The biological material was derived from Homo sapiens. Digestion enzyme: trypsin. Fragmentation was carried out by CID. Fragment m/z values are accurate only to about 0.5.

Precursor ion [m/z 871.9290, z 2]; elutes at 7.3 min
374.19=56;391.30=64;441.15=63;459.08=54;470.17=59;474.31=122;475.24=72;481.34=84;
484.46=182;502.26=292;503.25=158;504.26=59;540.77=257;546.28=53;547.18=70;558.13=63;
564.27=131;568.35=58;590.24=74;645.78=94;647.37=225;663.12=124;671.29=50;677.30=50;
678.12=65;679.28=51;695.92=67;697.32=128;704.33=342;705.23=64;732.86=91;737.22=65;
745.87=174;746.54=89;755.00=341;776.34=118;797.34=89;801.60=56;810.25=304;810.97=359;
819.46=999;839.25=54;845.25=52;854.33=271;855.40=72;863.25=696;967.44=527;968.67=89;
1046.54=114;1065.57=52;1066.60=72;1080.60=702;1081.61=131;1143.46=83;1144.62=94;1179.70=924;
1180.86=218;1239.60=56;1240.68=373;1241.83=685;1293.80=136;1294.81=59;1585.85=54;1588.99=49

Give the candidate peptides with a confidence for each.
[+229.1629]-NHSEGGGVIVNNTES 99%

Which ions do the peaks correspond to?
{"564.27": "y5", "663.12": "y6 +V", "776.34": "y7 +I", "1046.54": "y11", "481.34": "b2 +[+229.1629]-NH", "568.35": "b3 +S", "697.32": "b4 +E", "967.44": "b8", "484.46": "b8++", "1080.60": "b9 +I", "540.77": "b9++", "1179.70": "b10 +V", "1293.80": "b11 +N", "647.37": "b11++", "704.33": "b12++ +N", "755.00": "b13++ +T", "819.46": "b14++ +E", "546.28": "y5-H2O", "547.18": "y5-NH3", "737.22": "b5-NH3", "863.25": "p-H2O++", "1081.61": "b9 isotope", "1180.86": "b10 isotope", "1294.81": "b11 isotope"}

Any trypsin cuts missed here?
There are none.

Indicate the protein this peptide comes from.
WW domain-binding protein 2 (WBP2, Q969T9), residues 6 to 20.

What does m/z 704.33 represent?
m/z 704.33 is due to b12++, that is, the first 12 residues (NHSEGGGVIVNN), charge 2+.